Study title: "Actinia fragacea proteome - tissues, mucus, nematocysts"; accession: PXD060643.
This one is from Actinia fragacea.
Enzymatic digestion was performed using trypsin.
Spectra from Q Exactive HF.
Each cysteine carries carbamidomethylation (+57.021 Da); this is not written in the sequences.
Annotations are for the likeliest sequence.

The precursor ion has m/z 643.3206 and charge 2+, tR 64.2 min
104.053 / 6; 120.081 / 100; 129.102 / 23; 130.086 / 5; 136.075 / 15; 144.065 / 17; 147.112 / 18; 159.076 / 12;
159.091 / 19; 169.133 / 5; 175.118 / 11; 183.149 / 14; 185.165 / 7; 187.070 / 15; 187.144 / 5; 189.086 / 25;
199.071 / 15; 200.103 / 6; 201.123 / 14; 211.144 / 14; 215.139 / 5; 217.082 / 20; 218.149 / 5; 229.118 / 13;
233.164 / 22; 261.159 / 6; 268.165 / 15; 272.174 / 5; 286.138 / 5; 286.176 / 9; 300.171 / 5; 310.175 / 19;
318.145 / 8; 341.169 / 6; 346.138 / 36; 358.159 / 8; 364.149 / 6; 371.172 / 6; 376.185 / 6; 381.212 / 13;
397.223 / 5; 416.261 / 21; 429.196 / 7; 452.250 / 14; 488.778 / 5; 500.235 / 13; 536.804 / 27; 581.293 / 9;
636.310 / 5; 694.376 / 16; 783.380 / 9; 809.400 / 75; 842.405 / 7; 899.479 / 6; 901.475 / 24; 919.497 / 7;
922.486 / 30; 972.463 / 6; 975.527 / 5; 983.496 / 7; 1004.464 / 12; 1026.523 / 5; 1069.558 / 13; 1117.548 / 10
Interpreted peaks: 147.11 -> y(1) +K | 310.18 -> y(2) +Y | 381.21 -> y(3) +A | 452.25 -> y(4) +A | 581.29 -> y(5) +E | 694.38 -> y(6) +L | 809.40 -> y(7) +D | 922.49 -> y(8) +I | 1069.56 -> y(9) +F | 217.08 -> b(2) +DT | 364.15 -> b(3) +F | 129.10 -> y(1)-H2O | 130.09 -> y(1)-NH3 | 199.07 -> b(2)-H2O | 346.14 -> b(3)-H2O | 189.09 -> a(2) | 201.12 -> ID-CO internal | 229.12 -> ID internal | 233.16 -> FI-CO internal | 261.16 -> FI internal | 358.16 -> DLE internal | 376.19 -> FID internal | 429.20 -> DLEA internal | 120.08 -> immonium F | 136.08 -> immonium Y
Suggested sequence: DTFIDLEAAYK
Confidence: very strong, 99%
PTMs: none; Explained intensity: 59%; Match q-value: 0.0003; From protein: Major antigen-like (LOC116302482, A0A6P8ILJ0); Residues: 64-74; Neutral mass: 1284.627 Da